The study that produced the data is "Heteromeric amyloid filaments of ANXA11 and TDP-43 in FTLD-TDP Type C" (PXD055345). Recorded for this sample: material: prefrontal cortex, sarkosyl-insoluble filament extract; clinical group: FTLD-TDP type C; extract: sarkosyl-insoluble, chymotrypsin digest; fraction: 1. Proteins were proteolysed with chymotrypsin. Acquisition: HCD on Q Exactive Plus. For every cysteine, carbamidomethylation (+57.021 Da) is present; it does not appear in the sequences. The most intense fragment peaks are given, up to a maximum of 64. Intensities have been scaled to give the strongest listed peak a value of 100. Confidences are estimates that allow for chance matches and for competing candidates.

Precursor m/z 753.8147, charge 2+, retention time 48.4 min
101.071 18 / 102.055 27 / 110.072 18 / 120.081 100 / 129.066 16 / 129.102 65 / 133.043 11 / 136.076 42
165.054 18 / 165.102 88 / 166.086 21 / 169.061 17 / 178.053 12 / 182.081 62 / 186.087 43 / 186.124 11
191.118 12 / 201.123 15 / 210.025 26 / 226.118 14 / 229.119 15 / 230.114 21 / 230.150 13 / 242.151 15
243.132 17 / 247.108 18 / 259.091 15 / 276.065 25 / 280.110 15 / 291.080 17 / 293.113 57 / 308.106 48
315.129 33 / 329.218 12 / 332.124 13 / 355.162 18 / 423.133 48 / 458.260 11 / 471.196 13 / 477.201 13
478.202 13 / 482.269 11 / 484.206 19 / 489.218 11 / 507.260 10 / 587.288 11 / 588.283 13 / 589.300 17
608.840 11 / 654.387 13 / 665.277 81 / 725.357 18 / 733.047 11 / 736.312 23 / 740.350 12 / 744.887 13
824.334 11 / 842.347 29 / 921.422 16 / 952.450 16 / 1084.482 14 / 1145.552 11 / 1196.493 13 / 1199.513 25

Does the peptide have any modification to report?
No, none.

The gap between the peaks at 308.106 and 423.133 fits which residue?
For a gap of 115.027, the match is aspartate (D), with residue mass 115.027.

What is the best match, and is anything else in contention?
FCDYGKAPGAEEY
Confidence: 99%

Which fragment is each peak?
102.055: immonium E
120.081: immonium F
133.043: immonium C(cam)
136.076: immonium Y
182.081: y1
226.118: internal APG
280.110: a2
293.113: y2-H2O
308.106: b2
355.162: internal PGAE
423.133: b3
665.277: y6
736.312: y7
824.334: b7-H2O
842.347: b7
921.422: y9
1084.482: y10
1196.493: b11
1199.513: y11

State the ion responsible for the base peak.
Ion: immonium F. m/z: 120.081. Corresponds to the immonium ion of phenylalanine.